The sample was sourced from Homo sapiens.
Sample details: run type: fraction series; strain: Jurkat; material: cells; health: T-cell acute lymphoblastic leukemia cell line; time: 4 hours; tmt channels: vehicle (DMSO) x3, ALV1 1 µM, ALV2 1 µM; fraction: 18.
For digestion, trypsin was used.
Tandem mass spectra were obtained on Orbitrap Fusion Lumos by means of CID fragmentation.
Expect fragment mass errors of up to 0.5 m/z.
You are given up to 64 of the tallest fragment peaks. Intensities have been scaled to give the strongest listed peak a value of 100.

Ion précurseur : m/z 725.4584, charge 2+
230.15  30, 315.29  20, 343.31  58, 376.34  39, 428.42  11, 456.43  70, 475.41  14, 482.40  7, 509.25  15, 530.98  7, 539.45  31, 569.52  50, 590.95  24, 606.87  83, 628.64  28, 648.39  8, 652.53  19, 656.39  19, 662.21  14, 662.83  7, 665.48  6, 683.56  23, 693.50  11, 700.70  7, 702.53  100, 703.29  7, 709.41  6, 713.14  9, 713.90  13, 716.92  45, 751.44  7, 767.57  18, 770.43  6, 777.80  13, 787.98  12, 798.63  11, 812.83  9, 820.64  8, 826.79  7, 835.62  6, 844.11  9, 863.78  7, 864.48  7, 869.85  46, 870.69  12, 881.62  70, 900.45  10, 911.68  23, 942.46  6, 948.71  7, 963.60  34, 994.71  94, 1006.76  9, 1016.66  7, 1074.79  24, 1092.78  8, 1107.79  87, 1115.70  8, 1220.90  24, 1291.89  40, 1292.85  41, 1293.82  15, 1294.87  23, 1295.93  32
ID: (+229.16)-LIINS(+27.99)LYK(+229.16)
Estimated probability: 90%
Formula: C63[13C]8H118N12[15N]2O17 | Calculated monoisotopic mass: 1448.9008 Da | Mass error: +1.0 ppm | Source protein: Endoplasmin (HSP90B1, P14625) | Measured neutral mass: 1448.902 Da | Order taken from the database: none
Ions assigned: 994.71: y6, 1107.79: y7, 881.62: y5, 456.43: b2, 343.31: b1, 569.52: b3, 716.92: precursor-H2O++, 376.34: y1, 539.45: y2, 1074.79: b7, 683.56: b4, 911.68: b6, 315.29: a1, 652.53: y3, 767.57: y4, 428.42: a2, 798.63: b5, 864.48: y5-NH3, 665.48: b4-H2O